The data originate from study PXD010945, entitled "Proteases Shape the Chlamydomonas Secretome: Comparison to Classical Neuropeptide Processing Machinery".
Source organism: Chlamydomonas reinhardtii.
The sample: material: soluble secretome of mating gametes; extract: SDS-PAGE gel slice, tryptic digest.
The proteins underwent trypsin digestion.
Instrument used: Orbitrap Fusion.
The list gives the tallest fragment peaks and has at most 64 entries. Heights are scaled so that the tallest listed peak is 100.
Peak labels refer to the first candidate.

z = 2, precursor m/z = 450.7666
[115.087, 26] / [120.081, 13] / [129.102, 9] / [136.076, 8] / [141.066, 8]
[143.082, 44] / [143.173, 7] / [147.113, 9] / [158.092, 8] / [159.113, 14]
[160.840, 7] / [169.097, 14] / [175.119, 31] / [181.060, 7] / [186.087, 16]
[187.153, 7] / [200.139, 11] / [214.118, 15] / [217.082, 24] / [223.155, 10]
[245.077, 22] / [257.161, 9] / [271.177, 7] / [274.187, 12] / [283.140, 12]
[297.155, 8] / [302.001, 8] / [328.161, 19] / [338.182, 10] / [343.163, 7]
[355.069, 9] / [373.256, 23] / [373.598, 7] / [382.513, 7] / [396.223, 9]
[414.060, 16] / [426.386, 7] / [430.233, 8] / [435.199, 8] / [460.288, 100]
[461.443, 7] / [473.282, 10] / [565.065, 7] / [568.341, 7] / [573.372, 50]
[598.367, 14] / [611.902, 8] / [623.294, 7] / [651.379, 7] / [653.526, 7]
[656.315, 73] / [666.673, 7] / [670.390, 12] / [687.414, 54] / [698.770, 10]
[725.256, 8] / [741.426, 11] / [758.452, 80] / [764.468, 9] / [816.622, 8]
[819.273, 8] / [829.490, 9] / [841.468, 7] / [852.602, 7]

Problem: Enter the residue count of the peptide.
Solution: 9 residues long.

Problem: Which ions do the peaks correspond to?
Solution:
175.119 y1
274.187 y2
373.256 y3
460.288 y4
573.372 y5
687.414 y6
758.452 y7
829.490 y8
143.082 b2
214.118 b3
328.161 b4
158.092 y1-NH3
257.161 y2-NH3
670.390 y6-NH3
741.426 y7-NH3
115.087 a2
186.087 int(AN)

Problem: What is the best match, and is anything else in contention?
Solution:
1) AAANISVVR (0.99)

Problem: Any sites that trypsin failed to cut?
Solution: No site was missed.

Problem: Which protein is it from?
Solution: Coproporphyrinogen III oxidase isoform CPX2 (CPX2, Q4U0V8), residues 105 to 113.

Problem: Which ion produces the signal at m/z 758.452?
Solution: Ion y7 is the peak at m/z 758.452: the last 7 residues (ANISVVR), charge 1+.

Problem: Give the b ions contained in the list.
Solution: b2, b3 and b4.